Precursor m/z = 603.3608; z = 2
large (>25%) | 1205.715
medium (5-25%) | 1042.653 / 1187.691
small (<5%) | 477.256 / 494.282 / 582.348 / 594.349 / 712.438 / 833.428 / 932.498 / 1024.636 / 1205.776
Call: KKVLQDRRY (90%)
Modified residues: none
Elemental formula: C53H92N18O14
Precursor neutral mass: 1204.707 Da
Order not shown by the fragments: K1-D6
Annotation: [(1205.715, "prec"), (494.282, "y3"), (594.349, "prec-H2O^2"), (712.438, "b6"), (1024.636, "b8"), (477.256, "y3-NH3"), (833.428, "y6-NH3"), (932.498, "y7-NH3")]

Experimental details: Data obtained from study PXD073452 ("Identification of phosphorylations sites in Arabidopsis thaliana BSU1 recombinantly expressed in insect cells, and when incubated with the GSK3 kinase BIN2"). The analysed material came from Arabidopsis thaliana. Peptides were produced with chymotrypsin as the protease.